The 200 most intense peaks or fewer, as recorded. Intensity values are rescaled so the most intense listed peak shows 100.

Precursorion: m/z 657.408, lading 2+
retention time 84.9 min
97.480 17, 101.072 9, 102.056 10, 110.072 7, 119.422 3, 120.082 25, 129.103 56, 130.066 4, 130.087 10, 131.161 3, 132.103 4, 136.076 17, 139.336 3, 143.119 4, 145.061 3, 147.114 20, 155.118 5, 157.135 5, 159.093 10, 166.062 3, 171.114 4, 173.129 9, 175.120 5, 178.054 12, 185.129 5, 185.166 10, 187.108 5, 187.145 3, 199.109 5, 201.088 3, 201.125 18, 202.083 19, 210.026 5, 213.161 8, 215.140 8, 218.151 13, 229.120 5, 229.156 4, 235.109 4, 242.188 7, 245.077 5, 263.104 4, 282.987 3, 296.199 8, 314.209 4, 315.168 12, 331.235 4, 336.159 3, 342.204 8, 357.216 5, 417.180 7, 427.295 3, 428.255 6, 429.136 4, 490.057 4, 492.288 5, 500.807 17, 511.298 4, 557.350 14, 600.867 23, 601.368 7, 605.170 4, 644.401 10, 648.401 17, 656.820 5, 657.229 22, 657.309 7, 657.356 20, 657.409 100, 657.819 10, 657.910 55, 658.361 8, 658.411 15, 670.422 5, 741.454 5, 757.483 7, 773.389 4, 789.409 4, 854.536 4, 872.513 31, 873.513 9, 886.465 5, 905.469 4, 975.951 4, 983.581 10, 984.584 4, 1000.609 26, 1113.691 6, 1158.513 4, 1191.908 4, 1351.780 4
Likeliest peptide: LSIKDLALELAK, almost certain
Modified residues: none | Explained intensity: 56% | Backbone bonds with an ion: 11 of 11 | Order taken from the database: none
Peak assignments: 102.056 = E immonium, 129.103 = y1-H2O, 130.087 = y1-NH3, 147.114 = y1, 173.129 = a2, 201.125 = b2, 218.151 = y2, 296.199 = b3-H2O, 314.209 = b3, 331.235 = y3, 357.216 = IKD internal, 428.255 = KDLA internal, 500.807 = y9^2+, 557.350 = y10^2+, 600.867 = y11^2+, 601.368 = y11^2+ isotope, 644.401 = y6, 648.401 = parent-H2O^2+, 657.409 = parent^2+, 657.910 = parent^2+ isotope, 658.411 = parent^2+ 2nd isotope, 670.422 = b6, 741.454 = b7, 757.483 = y7, 854.536 = b8, 872.513 = y8, 873.513 = y8 isotope, 983.581 = b9, 984.584 = b9 isotope, 1000.609 = y9, 1113.691 = y10

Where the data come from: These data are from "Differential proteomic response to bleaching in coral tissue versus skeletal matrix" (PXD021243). The sample: organism: Montipora capitata; material: skeletal matrix; treatment: non-bleached. Digestion was done with trypsin. The fragmentation method was HCD, and the measurements were made on Q Exactive.